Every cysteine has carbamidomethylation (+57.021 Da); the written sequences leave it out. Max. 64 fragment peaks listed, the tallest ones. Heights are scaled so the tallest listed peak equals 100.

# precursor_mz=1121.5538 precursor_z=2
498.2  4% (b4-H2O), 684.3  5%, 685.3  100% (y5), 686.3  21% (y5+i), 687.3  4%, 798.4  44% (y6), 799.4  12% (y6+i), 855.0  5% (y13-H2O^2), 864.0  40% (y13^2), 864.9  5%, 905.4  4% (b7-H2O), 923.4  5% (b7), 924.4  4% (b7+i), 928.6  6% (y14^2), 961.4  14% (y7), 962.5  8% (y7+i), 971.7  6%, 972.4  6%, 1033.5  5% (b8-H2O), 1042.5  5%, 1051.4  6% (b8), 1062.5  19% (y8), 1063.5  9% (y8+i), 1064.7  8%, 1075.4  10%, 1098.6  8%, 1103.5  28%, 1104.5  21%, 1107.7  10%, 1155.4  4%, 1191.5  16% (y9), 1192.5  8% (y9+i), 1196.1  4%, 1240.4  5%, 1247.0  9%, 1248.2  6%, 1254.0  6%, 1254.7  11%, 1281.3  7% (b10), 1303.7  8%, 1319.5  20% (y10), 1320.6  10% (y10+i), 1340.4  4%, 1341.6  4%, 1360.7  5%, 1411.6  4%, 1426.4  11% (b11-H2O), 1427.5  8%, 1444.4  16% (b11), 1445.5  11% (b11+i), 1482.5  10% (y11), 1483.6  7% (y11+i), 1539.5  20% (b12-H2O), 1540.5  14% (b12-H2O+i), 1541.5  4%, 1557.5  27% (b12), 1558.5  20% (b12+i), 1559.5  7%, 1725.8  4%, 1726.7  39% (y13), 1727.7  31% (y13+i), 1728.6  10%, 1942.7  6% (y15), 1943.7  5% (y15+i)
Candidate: IWSEPFYQETYLPYMIR(+6.02)
Probability correct: 99%
Alternative assignments: none found
Formula: C102[13C]6H150N22O28S
Calculated monoisotopic mass: 2241.0912 Da
Precursor error: +0.8 ppm
Cleavages seen: 10 of 16
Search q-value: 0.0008
Protein: DNA-dependent protein kinase catalytic subunit (PRKDC, P78527)
Protein positions: 3030-3046
Neutral mass: 2241.093 Da
Order not shown by the fragments: I1-W2, P5-F6, P13-R17

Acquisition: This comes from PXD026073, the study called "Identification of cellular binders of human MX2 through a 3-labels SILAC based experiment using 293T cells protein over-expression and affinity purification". The analysed material came from Homo sapiens. Conditions of this sample: strain: 293T; material: cell lysate; extract: streptavidin affinity purification. Protein digestion was performed with trypsin. The spectra were recorded on LTQ Orbitrap Velos. The fragment scans are low resolution (about ±0.5 m/z).